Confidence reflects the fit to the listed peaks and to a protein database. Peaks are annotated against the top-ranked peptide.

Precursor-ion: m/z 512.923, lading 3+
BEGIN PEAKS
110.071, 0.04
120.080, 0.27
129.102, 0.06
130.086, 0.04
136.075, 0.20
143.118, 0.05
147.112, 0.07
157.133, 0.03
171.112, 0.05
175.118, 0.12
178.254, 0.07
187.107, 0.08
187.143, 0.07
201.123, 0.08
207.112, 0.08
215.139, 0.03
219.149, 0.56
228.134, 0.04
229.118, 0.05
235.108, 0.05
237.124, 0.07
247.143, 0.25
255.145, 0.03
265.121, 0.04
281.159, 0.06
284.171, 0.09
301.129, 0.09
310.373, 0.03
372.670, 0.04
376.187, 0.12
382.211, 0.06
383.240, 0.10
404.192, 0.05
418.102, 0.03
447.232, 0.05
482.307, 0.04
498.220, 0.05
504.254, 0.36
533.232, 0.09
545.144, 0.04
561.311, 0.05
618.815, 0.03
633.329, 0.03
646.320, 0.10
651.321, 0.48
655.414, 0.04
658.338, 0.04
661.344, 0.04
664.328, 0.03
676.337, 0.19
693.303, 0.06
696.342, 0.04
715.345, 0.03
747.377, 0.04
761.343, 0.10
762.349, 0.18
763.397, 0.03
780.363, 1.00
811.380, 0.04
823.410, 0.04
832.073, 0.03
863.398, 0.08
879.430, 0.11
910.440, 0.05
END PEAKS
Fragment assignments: {"175.118": "y1", "561.311": "y5", "281.159": "y5++", "676.337": "y6", "823.410": "y7", "910.440": "y8", "618.815": "y11++", "301.129": "b2", "696.342": "b6-H2O", "110.071": "immonium H", "120.080": "immonium F", "136.075": "immonium Y"}
Best hit: YHVNLSFN[Deamidated]GSNKR (medium)

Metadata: The sample: organism: Saccharomyces cerevisiae. Proteins were cut into peptides with trypsin. Acquired with HCD fragmentation.